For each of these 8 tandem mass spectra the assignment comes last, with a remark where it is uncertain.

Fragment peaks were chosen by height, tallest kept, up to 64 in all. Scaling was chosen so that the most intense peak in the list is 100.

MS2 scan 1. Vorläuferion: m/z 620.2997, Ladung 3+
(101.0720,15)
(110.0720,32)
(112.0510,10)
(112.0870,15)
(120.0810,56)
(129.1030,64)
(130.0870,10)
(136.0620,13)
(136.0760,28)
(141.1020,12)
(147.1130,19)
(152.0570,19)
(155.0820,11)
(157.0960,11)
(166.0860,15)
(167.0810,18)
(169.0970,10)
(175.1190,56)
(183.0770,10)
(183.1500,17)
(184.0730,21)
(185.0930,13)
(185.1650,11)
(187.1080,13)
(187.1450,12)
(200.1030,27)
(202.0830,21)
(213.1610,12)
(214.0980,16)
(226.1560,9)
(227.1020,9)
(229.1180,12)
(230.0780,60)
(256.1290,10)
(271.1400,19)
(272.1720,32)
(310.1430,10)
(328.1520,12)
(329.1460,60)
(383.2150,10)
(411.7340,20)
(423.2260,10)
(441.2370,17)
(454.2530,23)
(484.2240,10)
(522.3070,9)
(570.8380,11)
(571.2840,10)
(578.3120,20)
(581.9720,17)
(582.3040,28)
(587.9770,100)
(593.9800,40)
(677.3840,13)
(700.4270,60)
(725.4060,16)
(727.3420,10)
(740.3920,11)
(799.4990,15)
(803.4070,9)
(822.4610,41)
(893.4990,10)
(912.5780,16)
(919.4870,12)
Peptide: no reliable match

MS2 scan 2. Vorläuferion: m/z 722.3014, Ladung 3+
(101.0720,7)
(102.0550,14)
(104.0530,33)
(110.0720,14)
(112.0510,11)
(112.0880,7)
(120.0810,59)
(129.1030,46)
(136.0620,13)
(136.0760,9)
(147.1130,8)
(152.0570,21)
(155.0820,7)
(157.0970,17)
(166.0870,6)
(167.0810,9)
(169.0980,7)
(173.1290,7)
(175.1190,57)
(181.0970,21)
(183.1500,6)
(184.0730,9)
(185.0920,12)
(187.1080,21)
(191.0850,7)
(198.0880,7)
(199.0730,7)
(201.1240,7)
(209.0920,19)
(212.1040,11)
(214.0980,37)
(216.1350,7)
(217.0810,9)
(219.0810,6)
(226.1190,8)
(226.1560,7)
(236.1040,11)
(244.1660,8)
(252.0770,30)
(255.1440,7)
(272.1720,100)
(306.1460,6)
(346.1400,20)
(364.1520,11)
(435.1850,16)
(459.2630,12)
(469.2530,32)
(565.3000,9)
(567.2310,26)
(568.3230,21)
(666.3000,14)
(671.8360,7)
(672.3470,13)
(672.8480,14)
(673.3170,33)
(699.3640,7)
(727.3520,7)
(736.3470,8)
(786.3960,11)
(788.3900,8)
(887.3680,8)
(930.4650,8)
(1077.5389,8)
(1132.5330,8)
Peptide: DTFALNDAGDEMSMVGGT[Phospho]PR with an M+1 precursor (confidence 0.90)
Elemental formula: C85H135N24O36PS2
Monoisotopic mass: 2162.8650 Da
Bond coverage: 7 of 19
Labelled peaks:
(101.0720,7) = n/a
(102.0550,14) = imm E
(104.0530,33) = imm M
(110.0720,14) = n/a
(112.0510,11) = n/a
(112.0880,7) = imm R-NH3
(120.0810,59) = imm F
(129.1030,46) = VG-CO internal
(136.0620,13) = n/a
(136.0760,9) = n/a
(147.1130,8) = n/a
(152.0570,21) = n/a
(155.0820,7) = n/a
(157.0970,17) = VG internal
(166.0870,6) = n/a
(167.0810,9) = n/a
(169.0980,7) = n/a
(173.1290,7) = n/a
(175.1190,57) = y(1)
(181.0970,21) = n/a
(183.1500,6) = n/a
(184.0730,9) = n/a
(185.0920,12) = n/a
(187.1080,21) = n/a
(191.0850,7) = MS-CO internal
(198.0880,7) = n/a
(199.0730,7) = b(2)-H2O
(201.1240,7) = n/a
(209.0920,19) = n/a
(212.1040,11) = n/a
(214.0980,37) = n/a
(216.1350,7) = n/a
(217.0810,9) = b(2)
(219.0810,6) = MS internal
(226.1190,8) = n/a
(226.1560,7) = n/a
(236.1040,11) = n/a
(244.1660,8) = n/a
(252.0770,30) = n/a
(255.1440,7) = y(2)-NH3
(272.1720,100) = y(2)
(306.1460,6) = n/a
(346.1400,20) = b(3)-H2O
(364.1520,11) = b(3)
(435.1850,16) = b(4)
(459.2630,12) = n/a
(469.2530,32) = y(5)-H3PO4
(565.3000,9) = n/a
(567.2310,26) = y(5)
(568.3230,21) = y(6)-H3PO4
(666.3000,14) = y(6)
(671.8360,7) = n/a
(672.3470,13) = n/a
(672.8480,14) = n/a
(673.3170,33) = n/a
(699.3640,7) = y(7)-H3PO4
(727.3520,7) = n/a
(736.3470,8) = n/a
(786.3960,11) = y(8)-H3PO4
(788.3900,8) = n/a
(887.3680,8) = n/a
(930.4650,8) = n/a
(1077.5389,8) = n/a
(1132.5330,8) = n/a

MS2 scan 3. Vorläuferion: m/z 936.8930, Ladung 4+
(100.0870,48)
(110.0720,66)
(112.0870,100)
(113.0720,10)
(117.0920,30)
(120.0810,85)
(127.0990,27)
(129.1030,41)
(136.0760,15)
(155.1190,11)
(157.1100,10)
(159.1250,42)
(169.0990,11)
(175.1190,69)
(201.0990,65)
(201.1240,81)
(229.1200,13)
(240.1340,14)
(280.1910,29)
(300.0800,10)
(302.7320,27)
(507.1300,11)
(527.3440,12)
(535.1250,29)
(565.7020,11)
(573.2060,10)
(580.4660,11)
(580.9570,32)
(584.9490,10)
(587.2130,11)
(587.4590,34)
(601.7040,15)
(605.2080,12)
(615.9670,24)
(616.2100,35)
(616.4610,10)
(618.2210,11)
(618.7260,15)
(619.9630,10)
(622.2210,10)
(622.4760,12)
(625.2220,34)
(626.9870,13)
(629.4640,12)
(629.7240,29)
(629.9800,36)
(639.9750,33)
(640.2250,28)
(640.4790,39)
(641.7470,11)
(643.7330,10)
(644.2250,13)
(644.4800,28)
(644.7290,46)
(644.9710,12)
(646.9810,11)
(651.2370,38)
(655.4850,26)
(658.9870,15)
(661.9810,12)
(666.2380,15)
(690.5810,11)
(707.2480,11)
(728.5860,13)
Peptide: no reliable match

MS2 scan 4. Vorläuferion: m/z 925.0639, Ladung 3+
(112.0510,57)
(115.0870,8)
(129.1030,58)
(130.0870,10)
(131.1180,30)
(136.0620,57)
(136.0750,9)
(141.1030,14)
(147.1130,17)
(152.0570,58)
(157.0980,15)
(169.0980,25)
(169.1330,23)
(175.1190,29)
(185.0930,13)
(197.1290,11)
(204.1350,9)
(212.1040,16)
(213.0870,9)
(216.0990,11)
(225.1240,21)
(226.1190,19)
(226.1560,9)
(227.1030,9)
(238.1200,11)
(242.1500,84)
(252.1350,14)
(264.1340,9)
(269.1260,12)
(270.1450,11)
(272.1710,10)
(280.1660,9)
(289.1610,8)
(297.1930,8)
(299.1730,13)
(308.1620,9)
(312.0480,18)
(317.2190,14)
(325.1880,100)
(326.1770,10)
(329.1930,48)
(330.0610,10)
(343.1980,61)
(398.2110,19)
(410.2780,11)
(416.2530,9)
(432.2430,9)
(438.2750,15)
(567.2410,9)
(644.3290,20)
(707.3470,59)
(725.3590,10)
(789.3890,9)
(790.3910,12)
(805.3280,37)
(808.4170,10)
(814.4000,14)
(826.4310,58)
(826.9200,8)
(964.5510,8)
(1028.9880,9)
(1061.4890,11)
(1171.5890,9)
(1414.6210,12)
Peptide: none found

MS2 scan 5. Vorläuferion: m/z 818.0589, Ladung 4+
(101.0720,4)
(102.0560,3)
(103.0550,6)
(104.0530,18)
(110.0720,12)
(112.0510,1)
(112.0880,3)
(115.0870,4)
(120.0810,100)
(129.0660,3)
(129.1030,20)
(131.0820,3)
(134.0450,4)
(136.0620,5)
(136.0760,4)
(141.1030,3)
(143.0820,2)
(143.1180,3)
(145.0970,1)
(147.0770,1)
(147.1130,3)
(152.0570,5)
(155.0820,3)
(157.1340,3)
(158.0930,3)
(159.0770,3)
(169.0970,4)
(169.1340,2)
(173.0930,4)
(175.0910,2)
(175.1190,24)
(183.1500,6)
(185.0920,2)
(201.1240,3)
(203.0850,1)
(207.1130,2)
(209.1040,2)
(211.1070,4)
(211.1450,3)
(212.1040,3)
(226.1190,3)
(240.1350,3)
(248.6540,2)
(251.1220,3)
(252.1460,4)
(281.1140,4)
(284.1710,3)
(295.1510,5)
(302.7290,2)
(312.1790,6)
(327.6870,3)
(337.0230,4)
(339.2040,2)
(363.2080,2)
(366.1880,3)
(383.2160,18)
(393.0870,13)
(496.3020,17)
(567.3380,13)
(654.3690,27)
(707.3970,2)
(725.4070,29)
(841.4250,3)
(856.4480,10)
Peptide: unknown

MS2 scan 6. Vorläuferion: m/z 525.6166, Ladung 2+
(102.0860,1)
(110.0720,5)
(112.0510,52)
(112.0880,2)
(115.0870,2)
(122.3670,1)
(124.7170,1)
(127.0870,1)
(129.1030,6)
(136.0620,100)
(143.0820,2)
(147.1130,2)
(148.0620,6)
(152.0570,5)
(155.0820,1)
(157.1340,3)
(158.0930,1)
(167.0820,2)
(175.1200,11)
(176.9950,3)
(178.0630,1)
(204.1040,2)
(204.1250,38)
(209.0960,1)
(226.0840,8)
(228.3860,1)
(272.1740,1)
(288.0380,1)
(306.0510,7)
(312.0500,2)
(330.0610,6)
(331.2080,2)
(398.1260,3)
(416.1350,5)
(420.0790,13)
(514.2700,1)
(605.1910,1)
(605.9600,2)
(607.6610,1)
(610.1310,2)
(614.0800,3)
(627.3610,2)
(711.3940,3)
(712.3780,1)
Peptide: unidentified

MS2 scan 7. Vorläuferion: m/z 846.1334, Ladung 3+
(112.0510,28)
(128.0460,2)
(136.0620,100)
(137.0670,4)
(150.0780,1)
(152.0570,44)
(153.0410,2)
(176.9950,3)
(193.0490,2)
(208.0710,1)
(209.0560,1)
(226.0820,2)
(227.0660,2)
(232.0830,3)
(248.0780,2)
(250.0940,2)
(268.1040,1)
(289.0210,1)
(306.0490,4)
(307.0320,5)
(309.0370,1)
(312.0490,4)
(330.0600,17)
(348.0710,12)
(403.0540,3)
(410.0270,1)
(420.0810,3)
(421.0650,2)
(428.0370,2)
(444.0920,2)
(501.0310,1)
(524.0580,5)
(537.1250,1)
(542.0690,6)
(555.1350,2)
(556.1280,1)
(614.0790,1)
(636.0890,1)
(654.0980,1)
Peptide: no reliable match

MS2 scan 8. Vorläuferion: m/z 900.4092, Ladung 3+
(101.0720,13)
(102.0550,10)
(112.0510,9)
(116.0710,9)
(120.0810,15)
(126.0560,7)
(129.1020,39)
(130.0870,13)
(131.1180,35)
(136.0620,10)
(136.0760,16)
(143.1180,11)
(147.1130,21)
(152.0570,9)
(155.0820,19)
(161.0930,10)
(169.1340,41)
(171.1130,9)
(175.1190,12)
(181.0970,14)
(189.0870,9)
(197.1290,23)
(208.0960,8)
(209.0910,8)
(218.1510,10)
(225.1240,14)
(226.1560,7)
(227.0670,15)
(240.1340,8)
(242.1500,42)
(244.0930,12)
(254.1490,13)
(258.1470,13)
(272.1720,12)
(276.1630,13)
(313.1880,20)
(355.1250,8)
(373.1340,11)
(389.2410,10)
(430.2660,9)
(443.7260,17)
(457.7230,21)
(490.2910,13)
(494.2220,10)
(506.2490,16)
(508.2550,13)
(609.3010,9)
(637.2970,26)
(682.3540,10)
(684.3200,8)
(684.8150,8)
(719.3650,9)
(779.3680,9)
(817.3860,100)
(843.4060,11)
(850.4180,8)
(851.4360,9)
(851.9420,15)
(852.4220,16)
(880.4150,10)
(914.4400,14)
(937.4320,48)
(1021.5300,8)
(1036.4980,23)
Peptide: no reliable match

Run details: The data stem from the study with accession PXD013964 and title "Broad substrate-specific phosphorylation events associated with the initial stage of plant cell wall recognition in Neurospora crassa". Sample origin: Neurospora crassa. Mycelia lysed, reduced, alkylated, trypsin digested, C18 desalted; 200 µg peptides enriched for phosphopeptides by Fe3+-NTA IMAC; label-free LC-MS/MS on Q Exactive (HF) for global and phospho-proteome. The peptides come from proteins digested with trypsin.